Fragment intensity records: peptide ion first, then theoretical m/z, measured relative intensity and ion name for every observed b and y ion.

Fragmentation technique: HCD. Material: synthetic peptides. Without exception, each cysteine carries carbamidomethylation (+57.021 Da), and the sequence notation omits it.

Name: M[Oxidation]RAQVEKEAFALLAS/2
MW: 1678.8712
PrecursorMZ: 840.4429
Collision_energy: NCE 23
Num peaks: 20
304.144 2 b2
375.181 1 b3
403.255 2 y4
474.292 2 y5
503.239 4 b4
530.266 2 b9++
602.308 9 b5
603.800 3 b10++
621.361 2 y6
639.319 14 b11++
692.398 1 y7
695.861 53 b12++
752.403 93 b13++
787.922 100 b14++
859.445 4 b7
949.535 2 y9
988.488 6 b8
1059.525 4 b9
1206.594 4 b10
1277.631 2 b11

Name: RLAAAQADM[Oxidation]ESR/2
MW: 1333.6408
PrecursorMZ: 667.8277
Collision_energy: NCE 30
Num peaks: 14
175.119 18 y1
262.151 75 y2
341.230 3 b3
412.267 3 b4
483.304 3 b5
538.229 44 y4
611.362 9 b6
653.256 3 y5
682.399 10 b7
797.426 100 b8
944.462 3 b9
1073.504 36 b10
1160.536 8 b11
1178.547 11 y11

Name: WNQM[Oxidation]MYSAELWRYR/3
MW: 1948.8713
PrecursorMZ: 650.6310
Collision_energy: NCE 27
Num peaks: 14
175.119 7 y1
301.130 22 b2
397.227 10 y5++
429.188 6 b3
461.748 3 y6++
497.267 8 y7++
540.783 26 y8++
622.315 43 y9++
680.363 2 y4
687.835 55 y10++
761.352 56 y11++
825.382 100 y12++
882.403 86 y13++
888.387 45 b13++

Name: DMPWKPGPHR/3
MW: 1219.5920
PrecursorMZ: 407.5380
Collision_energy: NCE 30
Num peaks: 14
175.119 10 y1
205.119 1 y3++
247.075 4 b2
282.156 5 y5++
312.178 1 y2
346.204 9 y6++
409.231 4 y3
439.243 5 y7++
466.252 5 y4
487.770 23 y8++
563.305 100 y5
691.400 19 y6
877.479 7 y7
974.532 1 y8

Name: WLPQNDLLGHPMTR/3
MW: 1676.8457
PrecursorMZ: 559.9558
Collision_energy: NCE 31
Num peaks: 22
175.119 7 y1
252.634 6 y4++
276.167 2 y2
300.171 12 b2
321.163 3 y5++
349.674 4 y6++
406.216 3 y7++
407.207 2 y3
462.758 5 y8++
504.260 53 y4
520.271 2 y9++
577.293 14 y10++
641.319 22 y5
641.322 22 y11++
689.848 100 y12++
698.340 33 y6
746.390 6 y13++
811.424 15 y7
924.508 9 y8
1039.535 5 y9
1153.578 18 y10
1281.637 2 y11

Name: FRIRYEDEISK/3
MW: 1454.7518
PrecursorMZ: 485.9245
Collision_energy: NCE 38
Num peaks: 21
147.113 12 y1
234.145 11 y2
287.185 4 b4++
304.177 3 b2
347.229 1 y3
368.716 1 b5++
417.261 1 b3
433.238 8 b6++
476.271 1 y4
490.751 100 b7++
520.256 1 y8++
555.272 47 b8++
573.362 1 b4
576.798 1 y9++
591.298 1 y5
611.814 3 b9++
654.849 1 y10++
655.330 2 b10++
865.468 1 b6
980.495 1 b7
1109.537 1 b8

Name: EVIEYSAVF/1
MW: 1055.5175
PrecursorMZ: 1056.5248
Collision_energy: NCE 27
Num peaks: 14
166.086 2 y1
229.118 41 b2
265.155 8 y2
336.192 2 y3
342.202 54 b3
423.224 1 y4
471.245 100 b4
586.287 8 y5
634.308 47 b5
715.330 2 y6
721.340 29 b6
792.377 59 b7
828.414 3 y7
891.446 23 b8